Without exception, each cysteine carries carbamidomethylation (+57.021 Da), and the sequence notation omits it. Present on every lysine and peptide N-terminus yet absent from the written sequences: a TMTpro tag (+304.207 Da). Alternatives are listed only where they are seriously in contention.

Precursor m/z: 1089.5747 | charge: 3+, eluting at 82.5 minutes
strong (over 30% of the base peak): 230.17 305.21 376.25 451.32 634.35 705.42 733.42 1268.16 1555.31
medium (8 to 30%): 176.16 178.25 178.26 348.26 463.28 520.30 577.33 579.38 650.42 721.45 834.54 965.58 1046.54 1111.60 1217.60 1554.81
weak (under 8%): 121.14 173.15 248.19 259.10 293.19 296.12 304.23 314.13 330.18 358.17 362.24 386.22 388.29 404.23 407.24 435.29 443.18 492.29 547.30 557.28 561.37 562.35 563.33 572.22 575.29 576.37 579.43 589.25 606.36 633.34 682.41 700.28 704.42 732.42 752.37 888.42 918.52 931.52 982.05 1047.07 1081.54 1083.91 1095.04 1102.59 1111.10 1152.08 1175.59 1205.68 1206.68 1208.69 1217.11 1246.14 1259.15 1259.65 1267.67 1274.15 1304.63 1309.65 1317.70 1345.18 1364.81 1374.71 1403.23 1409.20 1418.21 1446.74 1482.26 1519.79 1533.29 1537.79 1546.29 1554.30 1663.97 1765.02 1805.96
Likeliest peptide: ASGGGVPTDEEQATGLEREIMIAAQK [0.99]
Modified residues: only the fixed ones
Theoretical neutral mass: 3265.7110 Da
Precursor mass error: -2.7 ppm
Bonds covered: 18 of 25
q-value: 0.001
Neutral mass: 3265.702 Da
Order taken from the database: P7-T8, Q12-E17, R18-E19
Fragment ions: 733.42 (b6), 634.35 (b5), 376.25 (b1), 705.42 (a6), 451.32 (y1), 305.21 (tag ion), 721.45 (y4), 650.42 (y3), 579.38 (y2), 348.26 (a1), 1046.54 (b9), 463.28 (b2), 1111.60 (y17++ M+1), 577.33 (b4), 834.54 (y5), 520.30 (b3), 965.58 (y6), 443.18 (int PTDE), 1111.10 (y17++), 314.13 (int PTD), 682.41 (y9++), 572.22 (int PTDEE), 562.35 (y2-NH3), 700.28 (int PTDEEQ), 1267.67 (y20++), 1259.65 (y20-NH3++ M+1), 606.36 (a5), 931.52 (b8), 1175.59 (b10), 1102.59 (y17-NH3++), 1304.63 (b11), 435.29 (a2), 704.42 (y4-NH3), 1083.91 (precursor-NH3+++), 259.10 (int SGGG), 982.05 (y15++), 1095.04 (b19++), 1259.15 (y20-NH3++), 358.17 (int QATG), 561.37 (y2-H2O), 296.12 (int PTD-H2O)

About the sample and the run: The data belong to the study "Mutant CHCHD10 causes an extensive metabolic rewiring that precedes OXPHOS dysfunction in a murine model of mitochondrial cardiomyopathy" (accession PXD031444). Organism of origin: Mus musculus. The sample: material: heart. Digestion of the proteins employed trypsin. The fragmentation method was HCD, and the measurements were made on Orbitrap Fusion Lumos.